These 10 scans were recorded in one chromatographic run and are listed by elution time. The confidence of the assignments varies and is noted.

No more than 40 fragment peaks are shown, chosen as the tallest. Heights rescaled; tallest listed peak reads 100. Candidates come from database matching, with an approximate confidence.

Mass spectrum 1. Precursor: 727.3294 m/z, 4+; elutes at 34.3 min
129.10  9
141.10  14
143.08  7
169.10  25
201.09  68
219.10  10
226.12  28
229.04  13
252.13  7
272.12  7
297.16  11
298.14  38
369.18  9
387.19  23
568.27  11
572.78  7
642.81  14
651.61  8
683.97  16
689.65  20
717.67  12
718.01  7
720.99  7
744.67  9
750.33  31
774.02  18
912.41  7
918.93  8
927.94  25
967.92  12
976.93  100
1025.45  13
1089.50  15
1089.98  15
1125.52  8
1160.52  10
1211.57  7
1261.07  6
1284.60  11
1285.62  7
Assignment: KKAEGAATEEEGT(ph)PKESEPQAAAEPAEA 0.75 or KKAEGAAT(ph)EEEGTPKESEPQAAAEPAEA 0.05
Fragment annotation, taking the likeliest candidate: 976.93: b18++, 201.09: y2-H2O, 298.14: internal AEP, 750.33: b21+++, 226.12: internal PQ, 927.94: b18-H3PO4++, 169.10: internal PA, 387.19: y4, 774.02: b22+++, 683.97: b19+++, 1089.50: b20++, 642.81: b13-H3PO4++, 141.10: internal PA-CO, 1025.45: b19++, 967.92: b18-H2O++, 568.27: internal PQAAAE, 297.16: internal PQA, 1284.60: b13-H3PO4, 1160.52: b22++, 219.10: y2, 369.18: y4-H2O, 129.10: b2++, 651.61: b18+++, 1211.57: b24-H3PO4++, 143.08: internal AA, 272.12: y3-H2O, 912.41: b17++, 572.78: b11++

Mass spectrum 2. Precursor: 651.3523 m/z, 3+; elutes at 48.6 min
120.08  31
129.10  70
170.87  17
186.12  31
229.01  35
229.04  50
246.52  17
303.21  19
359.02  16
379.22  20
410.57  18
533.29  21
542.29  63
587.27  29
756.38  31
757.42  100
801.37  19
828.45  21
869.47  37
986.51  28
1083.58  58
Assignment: (cam)-KTSPVEGLPGTAPDLEKR 0.15 or KTSPVE(cam)GLPGTAPDLEKR 0.10 or K(cam)TSPVEGLPGTAPDLEKR 0.05
Fragment annotation, taking the likeliest candidate: 757.42: y6, 542.29: y10++, 1083.58: y10, 869.47: b8, 186.12: b1, 756.38: b7, 986.51: y9, 828.45: y7, 533.29: y10-H2O++, 379.22: y6++, 303.21: y2

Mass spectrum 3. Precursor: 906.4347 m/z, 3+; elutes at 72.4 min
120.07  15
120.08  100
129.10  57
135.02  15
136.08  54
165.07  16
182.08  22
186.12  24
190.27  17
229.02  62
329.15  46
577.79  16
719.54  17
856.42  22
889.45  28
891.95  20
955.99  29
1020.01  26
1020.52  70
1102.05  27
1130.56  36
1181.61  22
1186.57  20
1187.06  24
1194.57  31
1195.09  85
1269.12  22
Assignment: KTKPIWTRNPDDITN(deam)EEYGEFY 0.40 or KTKPIWTRN(deam)PDDITNEEYGEFY 0.35
Fragment annotation, taking the likeliest candidate: 120.08: immonium F, 1195.09: b20++, 1020.52: b17++, 136.08: immonium Y, 329.15: y2, 1130.56: b19++, 955.99: b16++, 1102.05: b18++, 182.08: y1, 1186.57: b20-NH3++

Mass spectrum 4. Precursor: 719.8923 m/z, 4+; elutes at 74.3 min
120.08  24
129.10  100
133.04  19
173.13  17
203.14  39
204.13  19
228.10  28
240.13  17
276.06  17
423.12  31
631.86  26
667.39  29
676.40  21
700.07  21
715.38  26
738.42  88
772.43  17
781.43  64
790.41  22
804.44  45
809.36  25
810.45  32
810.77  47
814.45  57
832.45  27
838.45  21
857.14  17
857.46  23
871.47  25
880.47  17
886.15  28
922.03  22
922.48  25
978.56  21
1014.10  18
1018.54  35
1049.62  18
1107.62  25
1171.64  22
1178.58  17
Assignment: KELSDIAHRIVAPGK(cam)GILAADESTGSIA 0.35
Fragment annotation: 738.42: b21+++, 781.43: b22+++, 203.14: y2, 810.45: b23+++, 667.39: b12++, 715.38: p-H2O++++, 631.86: b11++, 857.46: y18++, 1171.64: b22++, 922.03: b17++, 978.56: b18++, 700.07: b20+++, 676.40: b19+++, 1014.10: b19++, 1049.62: b20++, 240.13: b2-H2O

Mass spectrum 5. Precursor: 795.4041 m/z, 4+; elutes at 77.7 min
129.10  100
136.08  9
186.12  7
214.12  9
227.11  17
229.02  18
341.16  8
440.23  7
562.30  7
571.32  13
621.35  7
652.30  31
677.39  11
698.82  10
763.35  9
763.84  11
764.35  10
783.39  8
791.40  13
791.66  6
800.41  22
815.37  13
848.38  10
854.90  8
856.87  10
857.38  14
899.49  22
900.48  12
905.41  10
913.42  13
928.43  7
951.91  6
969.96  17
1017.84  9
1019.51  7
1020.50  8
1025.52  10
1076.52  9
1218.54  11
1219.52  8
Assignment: KLGVTAN(deam)DVKNVIIWGNHSSTQYPDVNHA 0.85
Fragment annotation: 652.30: y6, 899.49: b9, 800.41: b8, 969.96: y17++, 227.11: y2, 857.38: y15++ isotope, 913.42: y16++, 571.32: b11++, 815.37: y7, 763.84: y14++, 677.39: b13++, 1218.54: y11, 856.87: y15++, 1076.52: y19++, 214.12: internal NV, 136.08: immonium Y, 783.39: b8-NH3, 341.16: y3, 440.23: y4, 186.12: internal NV-CO, 562.30: b11-H2O++, 1019.51: y18++

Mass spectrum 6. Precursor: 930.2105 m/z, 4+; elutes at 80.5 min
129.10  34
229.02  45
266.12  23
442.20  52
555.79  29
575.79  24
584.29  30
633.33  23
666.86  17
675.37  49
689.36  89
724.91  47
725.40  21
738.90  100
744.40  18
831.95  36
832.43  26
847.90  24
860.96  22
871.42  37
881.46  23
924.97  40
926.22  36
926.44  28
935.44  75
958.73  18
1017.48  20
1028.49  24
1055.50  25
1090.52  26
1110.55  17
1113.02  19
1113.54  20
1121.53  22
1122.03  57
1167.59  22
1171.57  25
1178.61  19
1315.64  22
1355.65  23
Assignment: KSGTRVDHQTGPIVWGEPGTN(deam)GQHAFYQLIHQGT 0.45 or KSGTRVDHQTGPIVWGEPGTNGQHAFYQ(deam)LIHQGT 0.35
Fragment annotation, taking the likeliest candidate: 738.90: b14++, 689.36: b13++, 935.44: y17++, 1122.03: y20++ isotope, 442.20: y4, 924.97: b17++, 871.42: b25+++, 831.95: b15++, 584.29: b11++, 555.79: b10++, 926.44: y17-H2O++, 1028.49: y19++, 575.79: b11-NH3++, 881.46: b8, 266.12: internal HQ, 1121.53: y20++, 1167.59: b11, 1017.48: b28+++, 1113.02: y20-NH3++, 744.40: b7, 1110.55: b10

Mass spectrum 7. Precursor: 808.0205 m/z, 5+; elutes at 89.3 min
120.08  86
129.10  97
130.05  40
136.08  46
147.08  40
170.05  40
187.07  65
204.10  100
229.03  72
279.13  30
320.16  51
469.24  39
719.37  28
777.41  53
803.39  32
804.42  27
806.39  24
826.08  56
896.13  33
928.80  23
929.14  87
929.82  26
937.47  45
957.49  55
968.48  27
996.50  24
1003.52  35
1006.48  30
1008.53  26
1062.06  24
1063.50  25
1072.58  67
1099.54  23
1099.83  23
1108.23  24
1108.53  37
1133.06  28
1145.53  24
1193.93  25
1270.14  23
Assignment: KIHVSDQELQSANASVDDSRLEELKATLPSPDKLPGF picked at isotope +1 0.60
Fragment annotation: 120.08: immonium F, 957.49: y9, 320.16: y3, 937.47: b8, 469.24: b8++, 804.42: p-NH3^5

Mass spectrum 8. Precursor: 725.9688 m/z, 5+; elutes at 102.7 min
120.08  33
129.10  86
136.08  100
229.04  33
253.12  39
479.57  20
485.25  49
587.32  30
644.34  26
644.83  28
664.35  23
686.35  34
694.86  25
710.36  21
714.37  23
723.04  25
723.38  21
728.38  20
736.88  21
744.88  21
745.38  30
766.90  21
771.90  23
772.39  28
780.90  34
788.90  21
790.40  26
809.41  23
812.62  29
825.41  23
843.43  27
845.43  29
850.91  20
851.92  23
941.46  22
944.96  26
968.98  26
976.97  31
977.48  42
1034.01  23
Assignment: KVQRAVC(cam)MLSNTTAIAEAWARLDHKFDLM(ox)YA 0.25 or KVQRAVC(cam)MLSNTTAIAEAW(ox)ARLDHKFDLMYA 0.10
Fragment annotation, taking the likeliest candidate: 136.08: immonium Y, 977.48: y16++ isotope, 253.12: y2, 686.35: b12-NH3++, 780.90: b14++, 120.08: immonium F, 976.97: y16++, 587.32: b10++, 745.38: b13++, 772.39: b14-NH3++, 644.83: b11++ isotope, 644.34: b11++, 694.86: b12++, 771.90: b14-H2O++, 941.46: y15++, 736.88: b13-NH3++

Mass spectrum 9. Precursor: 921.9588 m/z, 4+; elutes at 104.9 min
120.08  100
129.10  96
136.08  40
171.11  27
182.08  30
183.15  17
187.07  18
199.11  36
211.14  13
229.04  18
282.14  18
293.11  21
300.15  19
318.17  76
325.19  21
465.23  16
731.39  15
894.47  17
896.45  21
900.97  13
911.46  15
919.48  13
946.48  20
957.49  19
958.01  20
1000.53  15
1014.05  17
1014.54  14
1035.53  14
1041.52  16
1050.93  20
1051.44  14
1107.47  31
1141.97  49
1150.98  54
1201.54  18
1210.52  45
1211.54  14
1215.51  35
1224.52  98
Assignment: KVFDEFKPLVEEPQNLIKQN(deam)C(cam)ELFEQLGEY 0.30 or KVFDEFKPLVEEPQNLIKQNC(cam)ELFEQ(deam)LGEY 0.10 or KVFDEFKPLVEEPQNLIKQ(deam)NC(cam)ELFEQLGEY 0.10 or KVFDEFKPLVEEPQNLIKQNC(cam)ELFEQLGEY picked at isotope +1 0.05
Fragment annotation, taking the likeliest candidate: 120.08: immonium F, 136.08: immonium Y, 182.08: y1, 293.11: y2-H2O, 896.45: b22+++, 300.15: internal LGE, 957.49: b16++, 282.14: internal LGE-H2O, 894.47: b7, 1014.05: b17++, 731.39: b12++, 211.14: b2-NH3, 900.97: b15++

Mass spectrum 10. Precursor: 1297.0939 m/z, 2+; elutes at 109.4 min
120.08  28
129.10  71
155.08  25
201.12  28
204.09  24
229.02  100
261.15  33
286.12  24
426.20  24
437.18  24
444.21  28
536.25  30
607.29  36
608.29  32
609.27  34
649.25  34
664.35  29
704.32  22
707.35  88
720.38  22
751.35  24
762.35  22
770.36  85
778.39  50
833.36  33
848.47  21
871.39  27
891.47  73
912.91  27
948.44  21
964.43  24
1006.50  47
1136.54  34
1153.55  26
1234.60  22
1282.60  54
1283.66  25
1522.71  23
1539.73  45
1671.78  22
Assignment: (carb)-KLC(cam)YVALDFEQEMATAASSSSLE 0.65
Fragment annotation: 707.35: b5, 770.36: b12++, 891.47: b7, 1282.60: b10, 778.39: b6, 1006.50: b8, 1539.73: b12, 1136.54: b9-NH3, 609.27: y6, 261.15: y2, 608.29: b4, 536.25: internal LC(cam)YV, 120.08: immonium F, 201.12: internal SL, 912.91: b15-H2O++, 871.39: b14++, 1153.55: b9, 437.18: internal LC(cam)Y, 751.35: y8, 1522.71: b12-NH3, 948.44: b16-H2O++

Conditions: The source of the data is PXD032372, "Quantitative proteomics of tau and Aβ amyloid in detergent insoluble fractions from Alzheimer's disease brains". Sample organism: Homo sapiens. Protein cleavage by Lys-N. Spectra were recorded on Orbitrap Eclipse using HCD fragmentation.